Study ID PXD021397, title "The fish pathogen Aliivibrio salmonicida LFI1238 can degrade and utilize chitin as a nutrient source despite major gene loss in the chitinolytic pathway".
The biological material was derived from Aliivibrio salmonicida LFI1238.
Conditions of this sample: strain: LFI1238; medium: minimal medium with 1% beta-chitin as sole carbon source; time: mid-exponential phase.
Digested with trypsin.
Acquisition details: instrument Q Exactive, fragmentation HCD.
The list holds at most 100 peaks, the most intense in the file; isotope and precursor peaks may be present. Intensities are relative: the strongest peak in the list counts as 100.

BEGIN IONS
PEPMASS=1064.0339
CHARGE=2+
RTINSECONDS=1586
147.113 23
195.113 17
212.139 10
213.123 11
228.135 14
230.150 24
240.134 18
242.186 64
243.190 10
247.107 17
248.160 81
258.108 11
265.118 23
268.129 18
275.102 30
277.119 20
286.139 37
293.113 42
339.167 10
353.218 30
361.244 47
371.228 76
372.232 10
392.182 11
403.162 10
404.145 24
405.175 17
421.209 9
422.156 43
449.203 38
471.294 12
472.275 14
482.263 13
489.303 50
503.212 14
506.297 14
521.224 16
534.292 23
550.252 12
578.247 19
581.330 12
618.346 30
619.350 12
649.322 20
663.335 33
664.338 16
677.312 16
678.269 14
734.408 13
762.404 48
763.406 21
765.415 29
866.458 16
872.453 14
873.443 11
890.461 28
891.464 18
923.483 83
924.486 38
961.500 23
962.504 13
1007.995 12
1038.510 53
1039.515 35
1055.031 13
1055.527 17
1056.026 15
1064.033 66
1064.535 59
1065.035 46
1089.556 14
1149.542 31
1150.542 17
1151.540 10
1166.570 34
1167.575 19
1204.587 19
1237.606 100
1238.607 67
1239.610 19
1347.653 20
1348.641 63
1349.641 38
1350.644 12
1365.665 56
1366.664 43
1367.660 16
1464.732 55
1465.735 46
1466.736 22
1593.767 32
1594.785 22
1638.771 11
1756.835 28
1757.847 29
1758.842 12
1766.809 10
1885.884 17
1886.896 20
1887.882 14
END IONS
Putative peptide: LKEYEVQAQDGTFEQITK, 0.99
Chemical formula: C94H147N23O33 | Calculated mass: 2126.0532 Da | Error: +0.0 ppm | Bonds covered: 16 of 17 | Protein's organism: Aliivibrio salmonicida | Precursor neutral mass: 2126.053 Da
Peaks accounted for:
- 147.113: y_1
- 228.135: int(VQ)
- 230.150: y_2-H2O
- 242.186: b_2
- 243.190: b_2 M+1
- 248.160: y_2
- 258.108: int(EQ)
- 265.118: int(EY-CO)
- 275.102: int(EY-H2O)
- 277.119: int(FE)
- 293.113: int(EY)
- 353.218: b_3-H2O
- 361.244: y_3
- 371.228: b_3
- 372.232: b_3 M+1
- 392.182: int(YEV)
- 404.145: int(EYE-H2O)
- 405.175: int(FEQ)
- 421.209: int(KEY)
- 422.156: int(EYE)
- 471.294: y_4-H2O
- 472.275: y_4-NH3
- 489.303: y_4
- 506.297: a_4
- 521.224: int(EYEV)
- 534.292: b_4
- 550.252: int(KEYE)
- 618.346: y_5
- 619.350: y_5 M+1
- 663.335: b_5
- 664.338: b_5 M+1
- 734.408: a_6
- 762.404: b_6
- 763.406: b_6 M+1
- 765.415: y_6
- 866.458: y_7
- 872.453: b_7-H2O
- 873.443: b_7-NH3
- 890.461: b_7
- 891.464: b_7 M+1
- 923.483: y_8
- 924.486: y_8 M+1
- 961.500: b_8
- 962.504: b_8 M+1
- 1038.510: y_9
- 1039.515: y_9 M+1
- 1055.031: precursor-H2O^2+
- 1055.527: precursor-H2O^2+ M+1
- 1056.026: precursor-H2O^2+ M+2
- 1064.033: precursor^2+
- 1064.535: precursor^2+ M+1
- 1065.035: precursor^2+ M+2
- 1089.556: b_9
- 1149.542: y_10-NH3
- 1150.542: y_10-NH3 M+1
- 1151.540: y_10-NH3 M+2
- 1166.570: y_10
- 1167.575: y_10 M+1
- 1204.587: b_10
- 1237.606: y_11
- 1238.607: y_11 M+1
- 1239.610: y_11 M+2
- 1347.653: y_12-H2O
- 1348.641: y_12-NH3
- 1349.641: y_12-NH3 M+1
- 1350.644: y_12-NH3 M+2
- 1365.665: y_12
- 1366.664: y_12 M+1
- 1367.660: y_12 M+2
- 1464.732: y_13
- 1465.735: y_13 M+1
- 1466.736: y_13 M+2
- 1593.767: y_14
- 1638.771: b_14
- 1756.835: y_15
- 1757.847: y_15 M+1
- 1758.842: y_15 M+2
- 1766.809: b_15
- 1885.884: y_16
- 1886.896: y_16 M+1